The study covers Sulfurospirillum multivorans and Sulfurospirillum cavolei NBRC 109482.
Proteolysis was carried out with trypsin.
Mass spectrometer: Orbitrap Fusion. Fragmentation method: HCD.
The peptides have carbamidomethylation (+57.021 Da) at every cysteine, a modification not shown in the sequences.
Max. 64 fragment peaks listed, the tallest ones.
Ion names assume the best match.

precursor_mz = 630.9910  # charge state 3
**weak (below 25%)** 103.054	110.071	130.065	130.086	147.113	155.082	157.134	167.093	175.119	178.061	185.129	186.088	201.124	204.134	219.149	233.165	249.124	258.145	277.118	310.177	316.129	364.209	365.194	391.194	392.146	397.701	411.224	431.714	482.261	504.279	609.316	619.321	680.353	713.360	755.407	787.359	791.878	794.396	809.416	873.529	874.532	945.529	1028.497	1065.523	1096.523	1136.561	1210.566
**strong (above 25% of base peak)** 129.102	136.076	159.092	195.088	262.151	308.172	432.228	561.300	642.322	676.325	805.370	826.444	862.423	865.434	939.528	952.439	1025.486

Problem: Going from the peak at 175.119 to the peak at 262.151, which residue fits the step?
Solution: The step is 87.032; serine (S) has residue mass 87.032 and matches it.

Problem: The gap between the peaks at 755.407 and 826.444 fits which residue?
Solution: The gap amounts to 71.037; the matching residue is alanine (A) at residue mass 71.037.

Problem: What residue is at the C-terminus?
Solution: Arginine, symbol R.

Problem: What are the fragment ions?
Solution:
175.119: y1 +R
262.151: y2 +S
391.194: y3 +E
504.279: y4 +L
561.300: y5 +G
676.325: y6 +D
805.370: y7 +E
952.439: y8 +F
1065.523: y9 +I
1136.561: y10 +A
642.322: b6
755.407: b7 +I
826.444: b8 +A
939.528: b9 +I
787.359: y7-H2O
809.416: b8-NH3
392.146: int. FED

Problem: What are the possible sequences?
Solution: IKNGNDIAIFEDGLESR (almost certain, 99%)
Looks chimeric with: GHLGPFANAYWGHATYK (3+), giving y1 147.113, b2 195.088, b3 308.172, y2 310.177, b4 365.194, y3 411.224, y4 482.261, b6 609.316, y5 619.321, b7 680.353, b8 794.396, y7 862.423, b9 865.434, y8 1025.486, b10 1028.497, y9 1096.523, y10 1210.566